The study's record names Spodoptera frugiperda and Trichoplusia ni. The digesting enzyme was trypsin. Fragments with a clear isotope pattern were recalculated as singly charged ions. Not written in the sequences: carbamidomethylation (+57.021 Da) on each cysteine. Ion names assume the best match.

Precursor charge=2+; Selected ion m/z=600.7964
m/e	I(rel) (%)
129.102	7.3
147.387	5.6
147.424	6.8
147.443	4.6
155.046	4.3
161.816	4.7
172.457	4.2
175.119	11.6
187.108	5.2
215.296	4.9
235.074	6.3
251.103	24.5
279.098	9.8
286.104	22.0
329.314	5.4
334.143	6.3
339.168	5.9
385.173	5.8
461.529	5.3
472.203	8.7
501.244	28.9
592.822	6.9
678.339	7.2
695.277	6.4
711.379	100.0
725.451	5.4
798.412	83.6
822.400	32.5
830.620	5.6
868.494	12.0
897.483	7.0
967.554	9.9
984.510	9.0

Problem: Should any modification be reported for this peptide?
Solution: No, none.

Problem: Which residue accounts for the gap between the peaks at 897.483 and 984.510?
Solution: The gap amounts to 87.027; the matching residue is serine (S) at residue mass 87.032.

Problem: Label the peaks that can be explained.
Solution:
  711.38 y6
  798.41 y7
  501.24 y4
  286.10 b3-H2O
  175.12 y1
  984.51 y9
  472.20 b5-H2O
  897.48 y8
  385.17 b4-H2O
  187.11 SV internal

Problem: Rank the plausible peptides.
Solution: ESSVSPLPNDR
Certainty: 99%

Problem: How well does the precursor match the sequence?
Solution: Using the theoretical m/z of 600.7964, one obtains an error of 0.0 ppm.

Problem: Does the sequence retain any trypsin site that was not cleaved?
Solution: Missed cleavages: none.